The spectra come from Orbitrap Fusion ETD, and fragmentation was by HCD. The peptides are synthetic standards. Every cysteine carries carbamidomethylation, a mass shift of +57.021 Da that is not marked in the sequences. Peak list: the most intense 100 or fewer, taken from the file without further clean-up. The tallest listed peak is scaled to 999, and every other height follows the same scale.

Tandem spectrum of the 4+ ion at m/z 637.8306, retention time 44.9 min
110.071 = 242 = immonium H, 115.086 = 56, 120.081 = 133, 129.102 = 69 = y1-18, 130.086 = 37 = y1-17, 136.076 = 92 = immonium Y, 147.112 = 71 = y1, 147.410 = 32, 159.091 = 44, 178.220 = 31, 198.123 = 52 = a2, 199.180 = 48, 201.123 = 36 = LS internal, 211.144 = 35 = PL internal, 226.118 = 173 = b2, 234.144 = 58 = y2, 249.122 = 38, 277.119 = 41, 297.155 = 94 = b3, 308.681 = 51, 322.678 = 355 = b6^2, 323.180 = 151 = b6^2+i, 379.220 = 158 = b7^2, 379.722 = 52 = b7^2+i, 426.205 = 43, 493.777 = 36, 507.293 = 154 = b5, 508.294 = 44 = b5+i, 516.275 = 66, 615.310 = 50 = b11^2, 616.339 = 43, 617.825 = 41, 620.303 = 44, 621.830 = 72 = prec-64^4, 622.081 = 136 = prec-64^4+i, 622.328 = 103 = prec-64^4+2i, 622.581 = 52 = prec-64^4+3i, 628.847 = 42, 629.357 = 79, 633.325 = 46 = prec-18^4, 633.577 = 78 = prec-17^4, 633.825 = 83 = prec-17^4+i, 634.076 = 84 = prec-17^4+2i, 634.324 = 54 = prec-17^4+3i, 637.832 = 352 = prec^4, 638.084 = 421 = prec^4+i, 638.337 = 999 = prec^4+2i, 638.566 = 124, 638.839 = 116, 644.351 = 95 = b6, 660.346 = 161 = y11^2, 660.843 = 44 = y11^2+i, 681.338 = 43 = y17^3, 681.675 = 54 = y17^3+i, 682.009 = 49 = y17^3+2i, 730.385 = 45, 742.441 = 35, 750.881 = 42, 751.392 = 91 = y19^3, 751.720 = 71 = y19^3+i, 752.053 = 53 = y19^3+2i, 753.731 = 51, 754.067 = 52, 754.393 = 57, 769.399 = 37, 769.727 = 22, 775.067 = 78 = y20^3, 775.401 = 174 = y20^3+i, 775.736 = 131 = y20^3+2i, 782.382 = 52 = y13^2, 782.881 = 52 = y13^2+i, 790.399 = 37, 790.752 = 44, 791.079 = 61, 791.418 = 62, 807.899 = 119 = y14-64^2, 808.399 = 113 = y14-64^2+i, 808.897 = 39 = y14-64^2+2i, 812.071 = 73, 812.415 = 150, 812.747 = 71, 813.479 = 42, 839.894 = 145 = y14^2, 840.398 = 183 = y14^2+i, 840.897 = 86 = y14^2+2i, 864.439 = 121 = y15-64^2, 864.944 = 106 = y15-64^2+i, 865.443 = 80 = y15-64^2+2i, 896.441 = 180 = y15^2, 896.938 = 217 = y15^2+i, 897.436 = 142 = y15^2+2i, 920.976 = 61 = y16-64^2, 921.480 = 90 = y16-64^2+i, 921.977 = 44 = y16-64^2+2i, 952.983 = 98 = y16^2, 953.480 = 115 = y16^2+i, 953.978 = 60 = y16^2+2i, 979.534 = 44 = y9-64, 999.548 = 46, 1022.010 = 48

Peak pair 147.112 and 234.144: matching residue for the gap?
Observed 87.032, residue mass 87.032, matched to serine (S).

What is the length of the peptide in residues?
22 amino acid residues.

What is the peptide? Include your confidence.
1) PQAPLHLLDEDYLGQARHM[Oxidation]LSK: very high, 99%

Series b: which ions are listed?
b2, b3, b5, b6, b7 and b11.